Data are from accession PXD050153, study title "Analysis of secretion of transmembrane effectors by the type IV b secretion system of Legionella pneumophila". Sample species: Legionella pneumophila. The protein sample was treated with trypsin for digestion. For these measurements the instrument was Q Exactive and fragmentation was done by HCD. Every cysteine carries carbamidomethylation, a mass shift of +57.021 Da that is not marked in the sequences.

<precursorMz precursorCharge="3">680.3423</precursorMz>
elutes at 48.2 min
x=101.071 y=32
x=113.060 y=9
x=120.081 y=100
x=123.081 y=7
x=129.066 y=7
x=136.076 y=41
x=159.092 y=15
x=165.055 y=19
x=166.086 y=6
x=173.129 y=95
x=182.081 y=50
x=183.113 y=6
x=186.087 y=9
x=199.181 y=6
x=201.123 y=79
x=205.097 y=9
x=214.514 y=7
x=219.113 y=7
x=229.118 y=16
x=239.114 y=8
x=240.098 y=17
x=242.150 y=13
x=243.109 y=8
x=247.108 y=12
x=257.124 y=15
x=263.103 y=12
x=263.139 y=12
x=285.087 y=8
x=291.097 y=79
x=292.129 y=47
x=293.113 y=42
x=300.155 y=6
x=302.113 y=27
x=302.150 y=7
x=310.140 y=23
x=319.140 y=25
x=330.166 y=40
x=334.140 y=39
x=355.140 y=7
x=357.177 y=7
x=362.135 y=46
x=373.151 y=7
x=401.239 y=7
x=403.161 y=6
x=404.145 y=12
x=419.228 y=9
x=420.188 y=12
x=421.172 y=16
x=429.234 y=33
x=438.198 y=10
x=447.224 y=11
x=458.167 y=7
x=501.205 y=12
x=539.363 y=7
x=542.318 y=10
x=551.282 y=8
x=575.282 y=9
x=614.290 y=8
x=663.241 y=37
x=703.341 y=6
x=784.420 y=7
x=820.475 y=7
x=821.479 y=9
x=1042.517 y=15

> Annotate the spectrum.
101.07 [imm Q], 120.08 [imm F], 136.08 [imm Y], 173.13 [a2], 182.08 [y1], 183.11 [b2-18], 201.12 [b2], 219.11 [int. FA], 229.12 [int. VE], 242.15 [int. IQ], 243.11 [int. NQ], 257.12 [int. QQ], 292.13 [y2-18], 293.11 [y2-17], 300.16 [int. ADI], 310.14 [y2], 330.17 [b3], 334.14 [int. FAD], 357.18 [int. DIQ], 401.24 [a4], 420.19 [y3-18], 421.17 [y3-17], 429.23 [b4], 438.20 [y3], 447.22 [int. LFAD], 542.32 [b5], 551.28 [y4], 784.42 [b7], 1042.52 [b10]

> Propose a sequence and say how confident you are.
TVEVINQSNGLFADIQQY [confident]

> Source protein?
DUF945 domain-containing protein (JBK99_07375, A0A4V4P5E0), residues 42 to 59 (shared; other genes: 5).

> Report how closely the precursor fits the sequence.
The calculated value is m/z 680.3409, and the resulting error is +2.1 ppm.